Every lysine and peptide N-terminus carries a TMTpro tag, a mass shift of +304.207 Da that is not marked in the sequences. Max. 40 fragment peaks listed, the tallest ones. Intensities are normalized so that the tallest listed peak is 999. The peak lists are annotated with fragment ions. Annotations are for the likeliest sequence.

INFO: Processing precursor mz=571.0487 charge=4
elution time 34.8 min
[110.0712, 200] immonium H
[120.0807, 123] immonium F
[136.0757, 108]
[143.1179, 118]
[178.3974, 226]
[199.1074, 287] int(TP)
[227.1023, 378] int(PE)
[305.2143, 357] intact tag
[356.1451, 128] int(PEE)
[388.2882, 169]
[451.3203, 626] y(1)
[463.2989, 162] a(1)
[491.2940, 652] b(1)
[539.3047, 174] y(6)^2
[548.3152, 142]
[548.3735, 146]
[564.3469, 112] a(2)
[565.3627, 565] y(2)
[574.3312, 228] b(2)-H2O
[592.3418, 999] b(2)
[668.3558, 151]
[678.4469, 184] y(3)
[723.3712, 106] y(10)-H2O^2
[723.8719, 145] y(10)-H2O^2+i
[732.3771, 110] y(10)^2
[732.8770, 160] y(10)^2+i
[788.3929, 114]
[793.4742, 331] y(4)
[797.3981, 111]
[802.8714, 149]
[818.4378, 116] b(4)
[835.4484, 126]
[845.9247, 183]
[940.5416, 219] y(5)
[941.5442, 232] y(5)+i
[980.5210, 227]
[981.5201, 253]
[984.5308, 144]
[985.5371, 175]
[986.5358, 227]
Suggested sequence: WTPEEGAEHFDINK [0.99]
Molecular formula: C91[13C]14H155N21[15N]4O31
Calculated mass: 2280.1672 Da
Precursor error: -0.7 ppm
Protein match: PAB1-binding protein 1 (PBP1, P53297)
Organism: Saccharomyces cerevisiae
Observed mass: 2280.166 Da

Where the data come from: The sample under study is from Saccharomyces cerevisiae. Sample details: strain: W303; material: cells; genotype: wild type; medium: YEPD (yeast extract, peptone, glucose); method: TMT isobaric labelling. Digestion: trypsin. Fragmented by HCD.